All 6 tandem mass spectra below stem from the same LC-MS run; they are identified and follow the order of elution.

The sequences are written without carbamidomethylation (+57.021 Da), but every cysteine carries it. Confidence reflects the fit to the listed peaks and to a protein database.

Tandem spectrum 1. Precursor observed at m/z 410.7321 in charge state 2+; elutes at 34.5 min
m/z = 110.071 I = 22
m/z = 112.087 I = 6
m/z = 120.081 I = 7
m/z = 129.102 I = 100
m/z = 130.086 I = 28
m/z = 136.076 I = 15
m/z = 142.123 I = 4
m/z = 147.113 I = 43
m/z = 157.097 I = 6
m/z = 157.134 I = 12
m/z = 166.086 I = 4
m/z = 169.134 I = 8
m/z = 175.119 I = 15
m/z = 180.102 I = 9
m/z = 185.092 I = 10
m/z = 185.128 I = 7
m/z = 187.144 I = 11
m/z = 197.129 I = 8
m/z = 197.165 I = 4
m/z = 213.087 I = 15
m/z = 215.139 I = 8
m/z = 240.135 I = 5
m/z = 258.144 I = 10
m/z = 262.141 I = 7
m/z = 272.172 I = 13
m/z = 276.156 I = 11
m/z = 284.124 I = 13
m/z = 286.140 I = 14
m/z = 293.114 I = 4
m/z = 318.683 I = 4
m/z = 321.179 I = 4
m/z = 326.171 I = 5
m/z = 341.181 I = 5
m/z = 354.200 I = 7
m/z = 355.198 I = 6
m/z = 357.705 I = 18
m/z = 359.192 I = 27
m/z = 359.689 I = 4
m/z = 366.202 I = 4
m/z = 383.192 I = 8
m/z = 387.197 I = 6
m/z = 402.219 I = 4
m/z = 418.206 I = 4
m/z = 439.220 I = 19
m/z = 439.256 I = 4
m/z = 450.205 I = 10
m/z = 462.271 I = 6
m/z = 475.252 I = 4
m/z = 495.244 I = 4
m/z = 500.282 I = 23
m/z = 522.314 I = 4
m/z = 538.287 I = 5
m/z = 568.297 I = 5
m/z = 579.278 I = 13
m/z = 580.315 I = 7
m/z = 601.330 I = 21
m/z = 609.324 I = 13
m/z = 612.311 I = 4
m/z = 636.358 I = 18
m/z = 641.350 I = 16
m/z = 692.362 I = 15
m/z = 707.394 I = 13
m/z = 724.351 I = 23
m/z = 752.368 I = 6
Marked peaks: 147.113: y1, 262.141: y2, 359.192: y3, 579.278: y5, 692.362: y6, 462.271: b4, 129.102: y1-H2O, 130.086: y1-NH3, 341.181: y3-H2O, 402.219: prec-NH3 2+, 136.076: Y immonium
Call: KLGYPDK
Certainty: 99%
Organism: Dehalobacter restrictus

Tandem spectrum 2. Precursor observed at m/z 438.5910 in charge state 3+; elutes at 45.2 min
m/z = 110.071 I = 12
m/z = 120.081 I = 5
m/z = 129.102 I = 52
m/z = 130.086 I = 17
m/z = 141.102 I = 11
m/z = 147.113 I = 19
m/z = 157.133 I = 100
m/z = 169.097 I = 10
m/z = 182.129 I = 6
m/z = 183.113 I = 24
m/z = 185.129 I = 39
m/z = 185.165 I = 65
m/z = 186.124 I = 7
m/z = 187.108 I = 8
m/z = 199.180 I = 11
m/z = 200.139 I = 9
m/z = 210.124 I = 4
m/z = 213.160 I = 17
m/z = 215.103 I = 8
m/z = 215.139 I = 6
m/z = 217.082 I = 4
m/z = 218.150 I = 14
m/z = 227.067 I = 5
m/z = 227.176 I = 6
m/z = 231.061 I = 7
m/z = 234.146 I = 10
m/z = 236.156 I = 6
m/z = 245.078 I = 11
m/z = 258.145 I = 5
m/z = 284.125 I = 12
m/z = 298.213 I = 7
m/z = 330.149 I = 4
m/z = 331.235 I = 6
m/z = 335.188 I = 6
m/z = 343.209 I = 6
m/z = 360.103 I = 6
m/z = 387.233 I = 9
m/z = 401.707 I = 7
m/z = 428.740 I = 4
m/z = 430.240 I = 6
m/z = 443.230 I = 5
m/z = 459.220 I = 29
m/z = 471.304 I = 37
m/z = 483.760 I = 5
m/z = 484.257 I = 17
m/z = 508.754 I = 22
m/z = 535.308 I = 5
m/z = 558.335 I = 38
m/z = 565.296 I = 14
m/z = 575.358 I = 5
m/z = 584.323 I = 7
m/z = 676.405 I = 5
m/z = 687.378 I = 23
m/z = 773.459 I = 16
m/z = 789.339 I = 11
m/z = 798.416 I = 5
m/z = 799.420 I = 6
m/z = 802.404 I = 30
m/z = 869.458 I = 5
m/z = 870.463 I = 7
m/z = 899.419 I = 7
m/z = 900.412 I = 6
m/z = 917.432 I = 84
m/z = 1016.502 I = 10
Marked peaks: 147.113: y1, 218.150: y2, 331.235: y3, 575.358: y5, 676.405: y6, 773.459: y7, 387.233: y7 2+, 129.102: y1-H2O, 130.086: y1-NH3, 558.335: y5-NH3, 535.308: y10-NH3 2+, 210.124: b2-H2O, 483.760: b9-NH3 2+, 200.139: a2
Call: QVQGKPTMIIAK
Certainty: 99%
Organism: Dehalobacter restrictus
Probable co-eluting peptide: ALLVDDESPARK (3+), giving 185.129: b2, 298.213: b3, 471.304: y4, 687.378: y6, 802.404: y7, 917.432: y8, 1016.502: y9

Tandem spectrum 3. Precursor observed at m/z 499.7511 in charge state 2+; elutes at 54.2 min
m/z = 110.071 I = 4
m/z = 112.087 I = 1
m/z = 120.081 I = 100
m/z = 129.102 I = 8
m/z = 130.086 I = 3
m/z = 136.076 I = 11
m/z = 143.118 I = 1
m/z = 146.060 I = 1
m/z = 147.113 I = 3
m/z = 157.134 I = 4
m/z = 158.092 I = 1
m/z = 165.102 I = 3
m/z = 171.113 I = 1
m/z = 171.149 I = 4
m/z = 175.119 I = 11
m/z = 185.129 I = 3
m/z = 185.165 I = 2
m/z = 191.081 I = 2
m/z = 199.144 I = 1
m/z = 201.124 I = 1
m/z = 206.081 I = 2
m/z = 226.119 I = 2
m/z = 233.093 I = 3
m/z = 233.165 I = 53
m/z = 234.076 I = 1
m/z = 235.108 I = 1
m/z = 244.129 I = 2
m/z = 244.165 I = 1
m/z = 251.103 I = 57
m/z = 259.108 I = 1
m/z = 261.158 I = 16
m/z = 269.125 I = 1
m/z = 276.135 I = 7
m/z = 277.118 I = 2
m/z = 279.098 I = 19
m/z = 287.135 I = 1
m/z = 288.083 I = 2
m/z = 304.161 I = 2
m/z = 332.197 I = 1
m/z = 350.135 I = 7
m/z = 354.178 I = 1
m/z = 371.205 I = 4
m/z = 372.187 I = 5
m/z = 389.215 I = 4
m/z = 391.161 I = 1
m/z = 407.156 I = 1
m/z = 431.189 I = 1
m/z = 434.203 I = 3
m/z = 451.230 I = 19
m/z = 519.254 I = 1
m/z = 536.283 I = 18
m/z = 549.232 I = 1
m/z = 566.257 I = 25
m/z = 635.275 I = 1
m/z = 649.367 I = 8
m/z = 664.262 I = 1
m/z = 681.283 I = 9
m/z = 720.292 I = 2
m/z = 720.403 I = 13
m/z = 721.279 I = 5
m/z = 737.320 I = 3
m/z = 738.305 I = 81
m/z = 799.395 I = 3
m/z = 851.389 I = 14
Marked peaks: 147.113: y1, 261.158: y2, 389.215: y3, 536.283: y4, 649.367: y5, 720.403: y6, 279.098: b2, 350.135: b3, 129.102: y1-H2O, 130.086: y1-NH3, 244.129: y2-NH3, 371.205: y3-H2O, 372.187: y3-NH3, 519.254: y4-NH3, 251.103: a2, 157.134: internal-AI-CO, 185.129: internal-AI, 235.108: internal-YA, 276.135: internal-FQ, 332.197: internal-AIF, 120.081: F immonium, 136.076: Y immonium
Call: DYAIFQNK
Certainty: 99%
Organism: Dehalobacter restrictus

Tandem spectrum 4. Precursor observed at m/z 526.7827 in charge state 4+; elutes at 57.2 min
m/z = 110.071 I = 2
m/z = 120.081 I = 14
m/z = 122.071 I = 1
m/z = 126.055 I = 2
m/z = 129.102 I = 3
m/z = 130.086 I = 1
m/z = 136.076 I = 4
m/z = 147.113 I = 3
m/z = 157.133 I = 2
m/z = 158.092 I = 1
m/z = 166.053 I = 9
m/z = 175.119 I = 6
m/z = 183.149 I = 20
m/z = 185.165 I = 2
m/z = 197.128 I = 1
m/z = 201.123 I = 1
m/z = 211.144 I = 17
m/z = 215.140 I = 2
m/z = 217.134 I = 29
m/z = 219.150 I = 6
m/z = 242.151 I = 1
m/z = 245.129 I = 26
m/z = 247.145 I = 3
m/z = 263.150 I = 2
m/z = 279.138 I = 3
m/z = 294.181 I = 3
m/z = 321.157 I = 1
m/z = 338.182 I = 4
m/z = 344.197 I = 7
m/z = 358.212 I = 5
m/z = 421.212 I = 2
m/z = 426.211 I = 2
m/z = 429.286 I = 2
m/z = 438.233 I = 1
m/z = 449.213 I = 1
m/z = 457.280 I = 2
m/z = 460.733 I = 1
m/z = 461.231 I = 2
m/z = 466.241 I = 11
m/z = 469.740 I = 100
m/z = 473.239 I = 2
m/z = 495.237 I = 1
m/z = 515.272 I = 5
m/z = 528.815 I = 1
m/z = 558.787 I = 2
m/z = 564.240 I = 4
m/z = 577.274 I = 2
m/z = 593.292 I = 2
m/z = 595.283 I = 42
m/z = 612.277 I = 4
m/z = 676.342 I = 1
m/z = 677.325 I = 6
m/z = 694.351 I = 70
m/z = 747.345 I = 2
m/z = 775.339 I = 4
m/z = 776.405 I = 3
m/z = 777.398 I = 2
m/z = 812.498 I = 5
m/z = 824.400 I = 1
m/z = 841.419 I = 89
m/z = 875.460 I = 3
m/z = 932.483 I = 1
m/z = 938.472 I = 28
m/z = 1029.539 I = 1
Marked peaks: 147.113: y1, 294.181: y2, 593.292: y5, 932.483: y9, 1029.539: y10, 515.272: y10 2+, 558.787: y11 2+, 449.213: b3, 564.240: b4, 677.325: b5, 875.460: b7, 438.233: b7 2+, 129.102: y1-H2O, 130.086: y1-NH3, 120.081: F immonium, 136.076: Y immonium
Call: ERYDLVVLSPGPGKPSDFK
Certainty: 90%
Organism: Dehalobacter restrictus
Probable co-eluting peptide: LPFVEQYR (2+), giving 175.119: y1, 211.144: b2, 338.182: y2, 358.212: b3, 457.280: b4, 466.241: y3, 595.283: y4, 694.351: y5, 841.419: y6, 938.472: y7

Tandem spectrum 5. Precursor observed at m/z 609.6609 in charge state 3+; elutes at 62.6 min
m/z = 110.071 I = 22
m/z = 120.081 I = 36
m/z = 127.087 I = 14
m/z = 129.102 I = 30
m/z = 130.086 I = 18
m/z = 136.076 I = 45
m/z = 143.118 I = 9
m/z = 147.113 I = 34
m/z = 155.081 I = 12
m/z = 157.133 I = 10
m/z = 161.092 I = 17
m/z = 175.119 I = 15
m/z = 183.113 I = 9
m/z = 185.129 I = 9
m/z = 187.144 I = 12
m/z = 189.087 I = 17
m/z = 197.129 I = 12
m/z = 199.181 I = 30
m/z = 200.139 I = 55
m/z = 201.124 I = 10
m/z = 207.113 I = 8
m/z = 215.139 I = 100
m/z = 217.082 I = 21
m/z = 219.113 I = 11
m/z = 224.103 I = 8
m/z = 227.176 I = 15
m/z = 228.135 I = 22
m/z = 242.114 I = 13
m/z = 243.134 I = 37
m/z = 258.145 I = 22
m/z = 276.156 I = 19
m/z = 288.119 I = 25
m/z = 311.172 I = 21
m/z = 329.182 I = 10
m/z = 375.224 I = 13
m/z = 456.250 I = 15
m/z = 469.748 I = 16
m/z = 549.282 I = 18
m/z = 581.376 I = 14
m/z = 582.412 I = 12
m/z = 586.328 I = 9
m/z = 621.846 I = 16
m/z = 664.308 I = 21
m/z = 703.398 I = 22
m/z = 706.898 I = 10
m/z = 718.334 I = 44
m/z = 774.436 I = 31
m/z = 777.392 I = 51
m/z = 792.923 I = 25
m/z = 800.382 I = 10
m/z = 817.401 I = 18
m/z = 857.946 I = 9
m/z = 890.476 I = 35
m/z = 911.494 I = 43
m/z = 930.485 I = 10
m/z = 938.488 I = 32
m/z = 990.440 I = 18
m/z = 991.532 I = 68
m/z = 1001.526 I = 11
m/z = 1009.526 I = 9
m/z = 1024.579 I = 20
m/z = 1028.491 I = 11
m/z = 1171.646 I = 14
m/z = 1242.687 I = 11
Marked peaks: 147.113: y1, 276.156: y2, 375.224: y3, 703.398: y7, 774.436: y8, 911.494: y9, 456.250: y9 2+, 1024.579: y10, 1171.646: y11, 586.328: y11 2+, 1242.687: y12, 621.846: y12 2+, 706.898: y14 2+, 792.923: y16 2+, 243.134: b2, 129.102: y1-H2O, 130.086: y1-NH3, 258.145: y2-H2O, 215.139: a2, 329.182: internal-GGTI, 110.071: H immonium, 120.081: F immonium
Call: LEGDGLAFLHAGGTIVEK
Certainty: 99%
Organism: Dehalobacter restrictus
Probable co-eluting peptide: SEAIVPEWMR (2+), giving 175.119: y1, 217.082: b2, 288.119: b3, 718.334: y5, 817.401: y6, 930.485: y7, 1001.526: y8

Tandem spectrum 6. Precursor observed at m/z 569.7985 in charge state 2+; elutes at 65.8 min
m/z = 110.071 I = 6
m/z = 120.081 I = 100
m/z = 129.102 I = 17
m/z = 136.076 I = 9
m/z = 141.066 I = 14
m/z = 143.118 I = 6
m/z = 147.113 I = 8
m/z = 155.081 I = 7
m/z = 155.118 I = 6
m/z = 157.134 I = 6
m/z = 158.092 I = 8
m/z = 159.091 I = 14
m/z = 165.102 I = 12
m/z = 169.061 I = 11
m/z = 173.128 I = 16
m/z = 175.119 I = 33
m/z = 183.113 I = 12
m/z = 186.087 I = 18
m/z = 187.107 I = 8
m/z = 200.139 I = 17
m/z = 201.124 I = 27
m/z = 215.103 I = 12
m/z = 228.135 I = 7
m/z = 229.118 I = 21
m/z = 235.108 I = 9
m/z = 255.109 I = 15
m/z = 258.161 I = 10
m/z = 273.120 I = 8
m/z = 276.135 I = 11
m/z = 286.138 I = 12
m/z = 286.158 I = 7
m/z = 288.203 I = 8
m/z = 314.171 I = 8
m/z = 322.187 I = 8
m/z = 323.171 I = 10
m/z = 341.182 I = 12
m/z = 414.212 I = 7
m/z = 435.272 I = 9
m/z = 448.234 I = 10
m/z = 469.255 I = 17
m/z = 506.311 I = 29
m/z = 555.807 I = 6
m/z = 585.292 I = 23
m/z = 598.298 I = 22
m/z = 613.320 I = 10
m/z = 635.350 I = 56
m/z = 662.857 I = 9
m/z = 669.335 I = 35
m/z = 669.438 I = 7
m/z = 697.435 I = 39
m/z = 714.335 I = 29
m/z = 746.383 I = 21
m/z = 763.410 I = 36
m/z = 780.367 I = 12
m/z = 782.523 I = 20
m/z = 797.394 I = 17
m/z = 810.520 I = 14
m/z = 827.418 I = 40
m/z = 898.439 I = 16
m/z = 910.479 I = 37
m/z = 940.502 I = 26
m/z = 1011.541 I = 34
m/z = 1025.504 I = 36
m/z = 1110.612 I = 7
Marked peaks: 175.119: y1, 288.203: y2, 435.272: y3, 506.311: y4, 635.350: y5, 763.410: y6, 910.479: y7, 1025.504: y8, 229.118: b2, 158.092: y1-NH3, 746.383: y6-NH3, 201.124: a2, 120.081: F immonium
Call: LDFQEAFLR
Certainty: 99%
Organism: Dehalobacter restrictus
Probable co-eluting peptide: ANSIVDVALLEHCLR (3+), giving 186.087: b2, 273.120: b3, 448.234: y3, 585.292: y4, 714.335: y5, 827.418: y6, 940.502: y7, 1011.541: y8, 1110.612: y9

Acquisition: The sample derives from Dehalobacter restrictus. Protein digestion was performed with trypsin. The instrument was Orbitrap Exploris 480, and the fragmentation method was HCD.